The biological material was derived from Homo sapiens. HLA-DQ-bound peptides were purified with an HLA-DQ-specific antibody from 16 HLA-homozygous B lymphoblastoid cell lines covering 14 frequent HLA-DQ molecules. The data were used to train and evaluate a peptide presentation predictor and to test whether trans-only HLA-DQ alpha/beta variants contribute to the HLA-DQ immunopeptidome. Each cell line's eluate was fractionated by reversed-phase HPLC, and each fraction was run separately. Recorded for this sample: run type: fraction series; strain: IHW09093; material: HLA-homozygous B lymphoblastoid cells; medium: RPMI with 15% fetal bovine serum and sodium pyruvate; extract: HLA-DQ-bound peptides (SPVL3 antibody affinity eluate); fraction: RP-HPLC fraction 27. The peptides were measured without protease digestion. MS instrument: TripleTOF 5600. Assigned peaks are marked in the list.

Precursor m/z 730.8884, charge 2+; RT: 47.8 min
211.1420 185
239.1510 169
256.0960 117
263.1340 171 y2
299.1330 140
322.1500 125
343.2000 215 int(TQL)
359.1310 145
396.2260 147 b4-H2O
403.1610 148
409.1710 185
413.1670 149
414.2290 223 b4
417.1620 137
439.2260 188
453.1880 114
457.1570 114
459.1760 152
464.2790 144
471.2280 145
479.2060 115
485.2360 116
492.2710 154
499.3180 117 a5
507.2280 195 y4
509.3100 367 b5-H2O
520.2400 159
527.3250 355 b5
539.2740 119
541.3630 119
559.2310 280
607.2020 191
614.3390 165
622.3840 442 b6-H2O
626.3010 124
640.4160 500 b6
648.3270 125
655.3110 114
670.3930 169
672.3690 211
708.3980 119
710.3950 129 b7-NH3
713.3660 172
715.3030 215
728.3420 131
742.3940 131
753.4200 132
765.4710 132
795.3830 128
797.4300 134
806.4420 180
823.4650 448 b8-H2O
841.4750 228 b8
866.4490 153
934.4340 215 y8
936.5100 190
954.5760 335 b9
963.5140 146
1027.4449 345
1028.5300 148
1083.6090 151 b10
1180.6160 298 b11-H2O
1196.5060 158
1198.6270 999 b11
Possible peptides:
1. IATQLLSNLEDIM - very strong
PTMs: none
Molecular formula: C63H109N15O22S
Mass error: +2.1 ppm
Share of listed intensity explained: 44%
Cleavages seen: 7 of 12
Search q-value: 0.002
Protein match: Adhesion G protein-coupled receptor E5 (ADGRE5, P48960)
Neutral mass: 1459.762 Da